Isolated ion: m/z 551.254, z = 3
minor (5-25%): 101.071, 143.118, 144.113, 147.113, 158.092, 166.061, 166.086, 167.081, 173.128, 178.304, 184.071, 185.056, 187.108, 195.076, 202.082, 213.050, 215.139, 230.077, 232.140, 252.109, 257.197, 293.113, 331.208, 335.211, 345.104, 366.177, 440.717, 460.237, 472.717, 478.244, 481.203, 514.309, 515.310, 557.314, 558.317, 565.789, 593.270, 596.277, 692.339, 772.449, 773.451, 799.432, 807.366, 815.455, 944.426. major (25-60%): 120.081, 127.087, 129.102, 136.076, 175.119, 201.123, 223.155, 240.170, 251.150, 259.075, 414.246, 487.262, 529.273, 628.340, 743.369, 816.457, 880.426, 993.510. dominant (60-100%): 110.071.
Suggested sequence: NDDIHLHDVDM(ox)VGR
Reliability: 0.99
Theoretical neutral mass: 1650.7420 Da | Share of listed intensity explained: 46% | Bonds covered: 10 of 13 | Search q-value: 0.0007
Peak annotations: immonium H = 110.071, y1-NH3 = 158.092, y1 = 175.119, a2 = 202.082, b2-NH3 = 213.050, b2 = 230.077, y2 = 232.140, y3 = 331.208, b3 = 345.104, internal-DIH = 366.177, y4-CH4SO = 414.246, y8-CH4SO^2+ = 440.717, y8^2+ = 472.717, y4 = 478.244, internal-DDIH = 481.203, y5-CH4SO = 529.273, y5 = 593.270, y6-CH4SO = 628.340, y6 = 692.339, y7-CH4SO = 743.369, y7 = 807.366, y8-CH4SO = 880.426, y8 = 944.426, y9-CH4SO = 993.510

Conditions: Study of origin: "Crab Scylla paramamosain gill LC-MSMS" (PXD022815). The sample was taken from Scylla paramamosain. Proteolytic enzyme: trypsin. The spectra come from Orbitrap Fusion Lumos, and fragmentation was by HCD.